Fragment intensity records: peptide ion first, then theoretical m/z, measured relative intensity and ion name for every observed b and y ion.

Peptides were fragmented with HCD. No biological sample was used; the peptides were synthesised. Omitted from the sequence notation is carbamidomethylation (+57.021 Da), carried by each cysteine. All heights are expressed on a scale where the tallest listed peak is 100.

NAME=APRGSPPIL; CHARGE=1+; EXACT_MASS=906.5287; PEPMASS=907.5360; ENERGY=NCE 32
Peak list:
[325.198, 19] [b3]
[342.239, 8] [y3]
[382.220, 7] [b4]
[439.292, 100] [y4]
[469.252, 30] [b5]
[739.446, 24] [y7]
[776.441, 13] [b8]
[836.499, 4] [y8]
END

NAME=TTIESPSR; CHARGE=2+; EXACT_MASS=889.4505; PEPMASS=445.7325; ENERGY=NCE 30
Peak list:
[203.103, 35] [b2]
[344.685, 3] [y6^2+]
[359.204, 14] [y3]
[395.209, 1] [y7^2+]
[445.229, 1] [b4]
[446.236, 72] [y4]
[575.278, 100] [y5]
[688.362, 97] [y6]
[789.410, 8] [y7]
END

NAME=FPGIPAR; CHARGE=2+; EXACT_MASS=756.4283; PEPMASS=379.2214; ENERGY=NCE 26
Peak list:
[175.119, 4] [y1]
[245.128, 5] [b2]
[302.150, 5] [b3]
[305.687, 100] [y6^2+]
[343.209, 32] [y3]
[415.234, 1] [b4]
[456.293, 4] [y4]
[513.314, 45] [y5]
[610.367, 16] [y6]
END